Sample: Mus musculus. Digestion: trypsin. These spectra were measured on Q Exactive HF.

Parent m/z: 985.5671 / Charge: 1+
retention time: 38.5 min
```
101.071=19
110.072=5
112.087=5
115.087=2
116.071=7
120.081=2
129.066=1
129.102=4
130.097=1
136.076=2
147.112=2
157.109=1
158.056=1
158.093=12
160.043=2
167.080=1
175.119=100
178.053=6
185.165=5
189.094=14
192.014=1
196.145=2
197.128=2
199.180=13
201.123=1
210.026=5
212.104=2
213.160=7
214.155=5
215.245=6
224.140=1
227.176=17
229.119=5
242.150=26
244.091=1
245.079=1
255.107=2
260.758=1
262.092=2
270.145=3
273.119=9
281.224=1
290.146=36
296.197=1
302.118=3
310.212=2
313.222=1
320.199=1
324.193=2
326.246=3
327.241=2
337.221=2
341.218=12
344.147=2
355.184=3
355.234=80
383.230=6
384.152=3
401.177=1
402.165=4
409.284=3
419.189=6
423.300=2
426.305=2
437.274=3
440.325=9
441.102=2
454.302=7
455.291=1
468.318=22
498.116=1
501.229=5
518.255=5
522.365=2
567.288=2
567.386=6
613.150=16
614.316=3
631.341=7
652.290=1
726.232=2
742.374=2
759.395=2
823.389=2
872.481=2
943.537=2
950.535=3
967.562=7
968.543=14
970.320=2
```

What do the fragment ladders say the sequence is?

At charge 1+, a precursor m/z of 985.5671 gives a neutral mass of 984.560 Da.

y ladder from the C-terminus, baseline water + proton = 19.018:
y1 175.119: +156.101 = R
y2 290.146: +115.027 = D
y3 419.189: +129.043 = E
y4 518.255: +99.066 = V
y5 631.341: +113.086 = L/I
y6 759.395: +128.054 = Q
y7 872.481: +113.086 = L/I
From: last y ion; to: whole peptide (MH+); difference: 113.09 = L/I

b ladder from the N-terminus, baseline proton = 1.007:
b2 227.176: +226.169 = maybe L/I + L/I
b3 355.234: +128.058 = Q
b4 468.318: +113.084 = L/I
b5 567.386: +99.068 = V
Mass difference, last b ion to MH+ minus H2O: 400.17 = residues not identified by this step

The sequence assigned to this spectrum is LLQLVEDR, and its computed mass is 984.560 Da. Note that the steps do not separate L from I.

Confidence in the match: 0.99
Assignments: 175.12 y1, 290.15 y2, 419.19 y3, 518.26 y4, 631.34 y5, 759.40 y6, 872.48 y7, 227.18 b2, 355.23 b3, 468.32 b4, 567.39 b5, 157.11 y1-H2O, 401.18 y3-H2O, 501.23 y4-NH3, 614.32 y5-NH3, 742.37 y6-NH3, 199.18 a2, 327.24 a3, 440.33 a4, 967.56 parent-H2O, 968.54 parent-NH3, 185.17 int. LV-CO, 201.12 int. VE-CO, 213.16 int. LV, 214.16 int. LQ-CO, 229.12 int. VE, 242.15 int. LQ, 245.08 int. ED, 341.22 int. QLV, 344.15 int. VED, 454.30 int. LQLV, 101.07 imm(Q), 112.09 imm(R-NH3)